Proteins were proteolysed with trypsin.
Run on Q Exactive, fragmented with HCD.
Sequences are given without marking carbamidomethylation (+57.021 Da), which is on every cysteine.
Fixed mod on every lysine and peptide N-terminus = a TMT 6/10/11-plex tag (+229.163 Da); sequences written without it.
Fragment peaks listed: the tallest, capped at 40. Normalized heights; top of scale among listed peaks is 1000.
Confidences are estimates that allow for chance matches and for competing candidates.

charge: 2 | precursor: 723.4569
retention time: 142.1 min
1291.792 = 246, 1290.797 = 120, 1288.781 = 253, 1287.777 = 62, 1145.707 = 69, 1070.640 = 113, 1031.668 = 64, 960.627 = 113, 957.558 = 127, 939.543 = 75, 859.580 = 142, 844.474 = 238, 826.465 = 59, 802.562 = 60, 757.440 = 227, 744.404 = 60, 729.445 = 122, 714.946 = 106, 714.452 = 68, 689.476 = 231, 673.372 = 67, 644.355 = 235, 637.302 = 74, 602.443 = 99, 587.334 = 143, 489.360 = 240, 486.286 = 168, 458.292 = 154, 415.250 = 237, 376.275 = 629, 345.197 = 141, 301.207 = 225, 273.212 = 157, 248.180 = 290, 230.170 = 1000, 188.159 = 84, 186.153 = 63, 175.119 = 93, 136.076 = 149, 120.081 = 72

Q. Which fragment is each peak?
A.
y1 +K: 376.275
y2 +I: 489.360
y3 +L: 602.443
y4 +S: 689.476
y5 +I: 802.562
y6 +G: 859.580
y7 +T: 960.627
y8 +A: 1031.668
y9 +N: 1145.707
b1 +A: 301.207
b2 +N: 415.250
b3 +A: 486.286
b4 +T: 587.334
b5 +G: 644.355
b6 +I: 757.440
b7 +S: 844.474
b8 +L: 957.558
b9 +I: 1070.640
b7-H2O: 826.465
b8-H2O: 939.543
a1: 273.212
a3: 458.292
a6: 729.445
parent-H2O 2+: 714.452
parent-NH3 2+: 714.946
intact tag: 230.170

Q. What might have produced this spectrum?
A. ANATGISLIK, confident, 99%

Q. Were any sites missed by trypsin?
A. Zero missed sites.

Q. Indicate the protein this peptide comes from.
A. Glycerol-3-phosphate dehydrogenase [NAD(+)], cytoplasmic (GPD1, P21695), residues 111 to 120.

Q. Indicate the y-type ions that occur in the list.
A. y1, y2, y3, y4, y5, y6, y7, y8 and y9.

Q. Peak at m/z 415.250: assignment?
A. You are looking at b2 at m/z 415.250, which corresponds to the first 2 residues (AN), charge 1+.